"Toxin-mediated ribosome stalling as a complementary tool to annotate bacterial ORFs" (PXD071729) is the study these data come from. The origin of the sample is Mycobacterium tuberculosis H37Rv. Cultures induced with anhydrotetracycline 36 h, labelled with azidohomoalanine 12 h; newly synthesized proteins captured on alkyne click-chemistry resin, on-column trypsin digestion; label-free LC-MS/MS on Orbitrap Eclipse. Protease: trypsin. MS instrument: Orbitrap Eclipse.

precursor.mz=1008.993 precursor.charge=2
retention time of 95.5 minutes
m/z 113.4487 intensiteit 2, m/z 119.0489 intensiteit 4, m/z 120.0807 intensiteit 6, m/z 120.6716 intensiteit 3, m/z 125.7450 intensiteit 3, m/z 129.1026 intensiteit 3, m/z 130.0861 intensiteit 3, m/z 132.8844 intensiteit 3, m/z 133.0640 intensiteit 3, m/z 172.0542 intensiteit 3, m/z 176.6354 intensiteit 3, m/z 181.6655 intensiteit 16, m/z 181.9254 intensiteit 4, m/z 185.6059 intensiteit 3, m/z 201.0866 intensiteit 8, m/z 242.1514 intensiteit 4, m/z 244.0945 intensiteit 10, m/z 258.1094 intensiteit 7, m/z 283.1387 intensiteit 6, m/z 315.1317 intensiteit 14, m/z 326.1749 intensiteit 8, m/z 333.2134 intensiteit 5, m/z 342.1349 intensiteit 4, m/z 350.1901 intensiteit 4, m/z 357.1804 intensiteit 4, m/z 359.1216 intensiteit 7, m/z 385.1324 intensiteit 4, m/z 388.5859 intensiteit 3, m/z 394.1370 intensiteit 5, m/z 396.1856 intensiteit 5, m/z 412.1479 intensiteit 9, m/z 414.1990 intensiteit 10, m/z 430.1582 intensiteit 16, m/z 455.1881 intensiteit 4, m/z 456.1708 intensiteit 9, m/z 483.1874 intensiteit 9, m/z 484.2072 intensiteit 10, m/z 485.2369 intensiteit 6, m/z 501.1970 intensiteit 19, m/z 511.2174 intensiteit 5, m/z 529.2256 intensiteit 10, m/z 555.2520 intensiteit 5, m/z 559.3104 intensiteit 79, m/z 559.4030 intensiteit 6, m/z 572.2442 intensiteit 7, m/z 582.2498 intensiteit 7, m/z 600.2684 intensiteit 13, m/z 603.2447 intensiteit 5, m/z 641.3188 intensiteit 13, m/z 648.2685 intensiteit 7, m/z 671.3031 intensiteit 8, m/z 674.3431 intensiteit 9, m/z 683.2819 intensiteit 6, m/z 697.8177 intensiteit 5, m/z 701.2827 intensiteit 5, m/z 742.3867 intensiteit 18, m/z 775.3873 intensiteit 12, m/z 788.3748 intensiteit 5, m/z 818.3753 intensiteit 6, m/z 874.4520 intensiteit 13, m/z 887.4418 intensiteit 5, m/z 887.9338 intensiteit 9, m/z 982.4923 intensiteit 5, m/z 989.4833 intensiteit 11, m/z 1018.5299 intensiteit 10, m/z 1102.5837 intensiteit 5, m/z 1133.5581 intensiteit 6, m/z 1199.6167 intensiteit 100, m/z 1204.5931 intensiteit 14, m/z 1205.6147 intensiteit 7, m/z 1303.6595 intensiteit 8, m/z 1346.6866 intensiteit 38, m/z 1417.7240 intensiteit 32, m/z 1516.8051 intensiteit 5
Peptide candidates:
  ADGGEAVAFPLDVTDPESVK - 0.99
Formula: C88H137N21O33
Theoretical neutral mass: 2015.9688 Da
Share of listed intensity explained: 65%
Backbone bonds with an ion: 13 of 19
Source protein: Probable oxidoreductase (Rv0765c, I6WZD9)
Taxon: Mycobacterium tuberculosis
Measured neutral mass: 2015.971 Da
Stretches of unproven order: A1-G3, G4-E5, P16-E17, S18-K20
Peak assignments:
m/z 1199.6167: y11
m/z 559.3104: y5
m/z 1346.6866: y12
m/z 1417.7240: y13
m/z 501.1970: b6
m/z 430.1582: b5
m/z 315.1317: int GGEA
m/z 641.3188: int PLDVTD
m/z 600.2684: b7
m/z 874.4520: y8
m/z 775.3873: y7
m/z 989.4833: y9
m/z 244.0945: b3
m/z 483.1874: b6-H2O
m/z 412.1479: b5-H2O
m/z 674.3431: y6
m/z 326.1749: int PLD
m/z 671.3031: b8
m/z 201.0866: int EA
m/z 582.2498: b7-H2O
m/z 258.1094: int GEA
m/z 359.1216: int DGGE
m/z 120.0807: imm F
m/z 818.3753: b9
m/z 1102.5837: y10
m/z 1516.8051: y14
m/z 887.4418: y17^2
m/z 333.2134: y3
m/z 242.1514: int AVA
m/z 357.1804: int GEAV
m/z 130.0861: y1-NH3
m/z 129.1026: y1-H2O